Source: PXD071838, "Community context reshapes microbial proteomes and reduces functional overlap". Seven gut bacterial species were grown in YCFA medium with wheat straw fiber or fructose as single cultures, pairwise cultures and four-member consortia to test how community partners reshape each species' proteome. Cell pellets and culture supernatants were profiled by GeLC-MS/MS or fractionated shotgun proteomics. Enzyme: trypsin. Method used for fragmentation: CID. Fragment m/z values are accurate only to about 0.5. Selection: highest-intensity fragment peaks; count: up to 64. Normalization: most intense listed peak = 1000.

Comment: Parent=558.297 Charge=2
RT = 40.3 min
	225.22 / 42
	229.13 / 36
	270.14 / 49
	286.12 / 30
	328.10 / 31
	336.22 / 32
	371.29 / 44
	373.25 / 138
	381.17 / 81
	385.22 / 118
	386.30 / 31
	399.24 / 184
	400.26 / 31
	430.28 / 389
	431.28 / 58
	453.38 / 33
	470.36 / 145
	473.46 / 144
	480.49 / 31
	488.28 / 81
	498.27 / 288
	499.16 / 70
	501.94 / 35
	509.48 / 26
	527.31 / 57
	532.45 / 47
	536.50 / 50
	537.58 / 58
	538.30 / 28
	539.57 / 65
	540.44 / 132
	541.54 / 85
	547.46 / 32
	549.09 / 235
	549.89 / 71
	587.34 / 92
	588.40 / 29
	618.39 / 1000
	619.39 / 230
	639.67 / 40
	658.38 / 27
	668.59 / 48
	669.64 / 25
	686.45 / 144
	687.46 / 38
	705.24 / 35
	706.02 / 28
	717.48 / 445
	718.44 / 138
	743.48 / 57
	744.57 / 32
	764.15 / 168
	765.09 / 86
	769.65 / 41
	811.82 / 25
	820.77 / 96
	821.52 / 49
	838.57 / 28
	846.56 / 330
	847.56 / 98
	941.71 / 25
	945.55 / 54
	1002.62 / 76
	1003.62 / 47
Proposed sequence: IGVEVGMGPTR [very high]
Modifications: none; Monoisotopic mass: 1114.5805 Da; Share of listed intensity explained: 65%; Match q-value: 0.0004; From protein: Pyruvate:ferredoxin oxidoreductase (SAMN02745229_01393, A0A1M5XY24); Species: Butyrivibrio fibrisolvens; Stretches of unproven order: G6-M7, P9-R11
Assigned peaks:
	225.22 / 42 <?>
	229.13 / 36 <?>
	270.14 / 49 <?>
	286.12 / 30 <?>
	328.10 / 31 <?>
	336.22 / 32 <?>
	371.29 / 44 <a4>
	373.25 / 138 <y3>
	381.17 / 81 <b4-18>
	385.22 / 118 <?>
	386.30 / 31 <?>
	399.24 / 184 <b4>
	400.26 / 31 <b4 M+1>
	430.28 / 389 <y4>
	431.28 / 58 <y4 M+1>
	453.38 / 33 <?>
	470.36 / 145 <a5>
	473.46 / 144 <y9^2+>
	480.49 / 31 <?>
	488.28 / 81 <?>
	498.27 / 288 <b5>
	499.16 / 70 <b5 M+1>
	501.94 / 35 <?>
	509.48 / 26 <?>
	527.31 / 57 <?>
	532.45 / 47 <?>
	536.50 / 50 <?>
	537.58 / 58 <?>
	538.30 / 28 <?>
	539.57 / 65 <?>
	540.44 / 132 <?>
	541.54 / 85 <?>
	547.46 / 32 <?>
	549.09 / 235 <?>
	549.89 / 71 <?>
	587.34 / 92 <?>
	588.40 / 29 <?>
	618.39 / 1000 <y6>
	619.39 / 230 <y6 M+1>
	639.67 / 40 <?>
	658.38 / 27 <?>
	668.59 / 48 <?>
	669.64 / 25 <?>
	686.45 / 144 <b7>
	687.46 / 38 <b7 M+1>
	705.24 / 35 <?>
	706.02 / 28 <?>
	717.48 / 445 <y7>
	718.44 / 138 <y7 M+1>
	743.48 / 57 <b8>
	744.57 / 32 <b8 M+1>
	764.15 / 168 <?>
	765.09 / 86 <?>
	769.65 / 41 <?>
	811.82 / 25 <?>
	820.77 / 96 <?>
	821.52 / 49 <?>
	838.57 / 28 <?>
	846.56 / 330 <y8>
	847.56 / 98 <y8 M+1>
	941.71 / 25 <?>
	945.55 / 54 <y9>
	1002.62 / 76 <y10>
	1003.62 / 47 <y10 M+1>